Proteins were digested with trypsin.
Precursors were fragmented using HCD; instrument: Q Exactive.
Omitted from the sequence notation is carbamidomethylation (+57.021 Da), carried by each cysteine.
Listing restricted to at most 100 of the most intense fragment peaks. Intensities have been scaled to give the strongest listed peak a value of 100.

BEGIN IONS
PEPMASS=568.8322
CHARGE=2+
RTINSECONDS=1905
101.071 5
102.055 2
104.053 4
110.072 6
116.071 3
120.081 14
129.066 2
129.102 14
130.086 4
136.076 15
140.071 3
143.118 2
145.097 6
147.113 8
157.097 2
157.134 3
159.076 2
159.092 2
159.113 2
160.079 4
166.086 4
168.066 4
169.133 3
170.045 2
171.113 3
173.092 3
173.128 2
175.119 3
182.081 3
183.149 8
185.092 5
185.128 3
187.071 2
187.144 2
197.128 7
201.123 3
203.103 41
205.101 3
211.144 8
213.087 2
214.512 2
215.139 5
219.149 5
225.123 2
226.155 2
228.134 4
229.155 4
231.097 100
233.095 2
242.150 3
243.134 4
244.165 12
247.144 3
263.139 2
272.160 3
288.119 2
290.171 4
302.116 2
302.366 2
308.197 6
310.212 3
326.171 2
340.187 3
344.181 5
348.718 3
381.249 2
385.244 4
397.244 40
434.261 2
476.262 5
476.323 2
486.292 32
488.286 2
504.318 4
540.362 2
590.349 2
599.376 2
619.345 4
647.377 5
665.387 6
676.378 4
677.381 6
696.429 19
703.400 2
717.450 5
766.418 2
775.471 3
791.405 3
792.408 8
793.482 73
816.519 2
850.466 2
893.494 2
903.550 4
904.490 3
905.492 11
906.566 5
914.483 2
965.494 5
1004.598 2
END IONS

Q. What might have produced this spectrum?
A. TEIPPIPVE(me)K
Estimated confidence: highly likely, 90%

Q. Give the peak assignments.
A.
  147.113 y1
  290.171 y2
  486.292 y4
  599.376 y5
  696.429 y6
  348.718 y6++
  793.482 y7
  397.244 y7++
  906.566 y8
  231.097 b2
  344.181 b3
  129.102 y1-H2O
  130.086 y1-NH3
  272.160 y2-H2O
  775.471 y7-H2O
  213.087 b2-H2O
  326.171 b3-H2O
  203.103 a2
  169.133 int PV-CO
  183.149 int IP-CO
  197.128 int PV
  211.144 int IP
  215.139 int EI-CO
  225.123 int EI-H2O
  243.134 int EI
  308.197 int IPP
  310.212 int IPV
  340.187 int EIP
  504.318 int PPIPV
  647.377 int PPIPVE(me)
  102.055 imm E